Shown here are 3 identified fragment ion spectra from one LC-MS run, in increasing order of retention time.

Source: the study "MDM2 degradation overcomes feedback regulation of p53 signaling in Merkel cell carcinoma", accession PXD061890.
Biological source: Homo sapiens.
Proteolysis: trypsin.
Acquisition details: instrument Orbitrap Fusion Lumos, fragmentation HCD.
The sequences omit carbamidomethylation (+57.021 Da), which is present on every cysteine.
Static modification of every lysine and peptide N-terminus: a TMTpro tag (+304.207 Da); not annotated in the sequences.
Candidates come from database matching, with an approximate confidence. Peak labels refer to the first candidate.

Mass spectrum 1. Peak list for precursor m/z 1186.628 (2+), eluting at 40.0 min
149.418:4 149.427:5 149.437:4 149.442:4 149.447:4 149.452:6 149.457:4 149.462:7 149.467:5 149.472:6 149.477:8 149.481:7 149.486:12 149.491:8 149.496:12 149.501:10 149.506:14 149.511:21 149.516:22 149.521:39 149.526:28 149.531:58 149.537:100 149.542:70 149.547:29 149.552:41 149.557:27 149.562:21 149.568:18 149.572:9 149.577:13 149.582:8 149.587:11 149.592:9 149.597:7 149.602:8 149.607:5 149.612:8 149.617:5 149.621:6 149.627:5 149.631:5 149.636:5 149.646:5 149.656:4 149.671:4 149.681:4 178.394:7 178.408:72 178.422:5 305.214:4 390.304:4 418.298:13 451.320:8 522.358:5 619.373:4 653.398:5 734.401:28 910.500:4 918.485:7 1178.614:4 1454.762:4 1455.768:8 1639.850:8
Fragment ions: cleaved tag = 305.214, a1 = 390.304, b1 = 418.298, y1 = 451.320, y2 = 522.358, b3 = 619.373, y3 = 653.398, b4 = 734.401, y5 = 910.500, b6 = 918.485, y10 = 1454.762
Ranking:
  ISNDPSPGYNIEQMAK - very likely, 90%
Bond coverage: 8 of 15 | Neutral mass: 2371.241 Da

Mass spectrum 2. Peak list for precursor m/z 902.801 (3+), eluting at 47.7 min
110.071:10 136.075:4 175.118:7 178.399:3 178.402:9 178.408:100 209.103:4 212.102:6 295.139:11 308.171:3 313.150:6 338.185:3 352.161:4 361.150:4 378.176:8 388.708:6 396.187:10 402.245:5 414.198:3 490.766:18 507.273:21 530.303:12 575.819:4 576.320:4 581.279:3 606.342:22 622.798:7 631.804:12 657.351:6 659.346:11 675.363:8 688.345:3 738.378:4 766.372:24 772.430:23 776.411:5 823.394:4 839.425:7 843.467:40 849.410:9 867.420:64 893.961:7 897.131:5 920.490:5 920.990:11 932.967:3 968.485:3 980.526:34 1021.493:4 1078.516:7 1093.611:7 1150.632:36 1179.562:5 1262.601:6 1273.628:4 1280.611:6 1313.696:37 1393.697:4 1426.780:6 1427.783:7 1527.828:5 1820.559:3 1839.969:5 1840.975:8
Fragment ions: imm H = 110.071, imm Y = 136.075, y1 = 175.118, internal HA = 209.103, internal PGG = 212.102, internal GLH = 308.171, internal TPGG = 313.150, y4 = 402.245, internal PGGTT = 414.198, y9^2 = 490.766, b2 = 507.273, y5 = 530.303, y11^2 = 575.819, y11^2 M+1 = 576.320, b3 = 606.342, y12^2 = 657.351, y6 = 659.346, a4 = 738.378, b4 = 766.372, y7 = 772.430, a5 = 839.425, y8 = 843.467, b5-H2O = 849.410, b5 = 867.420, p-NH3^3 = 897.131, y18^2 = 920.490, y18^2 M+1 = 920.990, y9 = 980.526, b7 = 1021.493, b8 = 1078.516, y10 = 1093.611, y11 = 1150.632, b9 = 1179.562, b10-H2O = 1262.601, b10 = 1280.611, y12 = 1313.696, b11 = 1393.697, y13 = 1426.780, y13 M+1 = 1427.783, y14 = 1527.828, y18 = 1839.969, y18 M+1 = 1840.975
Ranking:
  SDVCTPGGTTIYGLHALEQGGLR - near certain, 99%
Bond coverage: 18 of 22 | Neutral mass: 2705.381 Da

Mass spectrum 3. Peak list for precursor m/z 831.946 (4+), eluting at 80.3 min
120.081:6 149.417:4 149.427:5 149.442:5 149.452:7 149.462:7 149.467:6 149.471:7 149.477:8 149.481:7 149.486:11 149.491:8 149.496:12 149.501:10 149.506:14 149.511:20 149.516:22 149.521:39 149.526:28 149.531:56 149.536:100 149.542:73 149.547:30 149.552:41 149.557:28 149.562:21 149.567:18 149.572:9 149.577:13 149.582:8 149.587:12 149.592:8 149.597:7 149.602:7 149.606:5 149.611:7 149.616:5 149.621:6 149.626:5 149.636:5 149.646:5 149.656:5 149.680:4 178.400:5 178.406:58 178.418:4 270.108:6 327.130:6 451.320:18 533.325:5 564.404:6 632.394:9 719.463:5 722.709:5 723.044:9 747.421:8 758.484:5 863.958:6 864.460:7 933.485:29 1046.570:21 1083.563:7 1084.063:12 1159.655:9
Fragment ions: imm F = 120.081, y1 = 451.320, b2 = 533.325, y2 = 564.404, b3 = 632.394, y19^3 = 722.709, y19^3 M+1 = 723.044, b4 = 747.421, y4 = 758.484, y14^2 = 863.958, y14^2 M+1 = 864.460, b6 = 933.485, b7 = 1046.570, y19^2 = 1083.563, y19^2 M+1 = 1084.063, b8 = 1159.655
Ranking:
  EVVDEGLIPGDGLGAAGLDSSFYGHLK - very likely, 90%
Bond coverage: 10 of 26 | Neutral mass: 3323.755 Da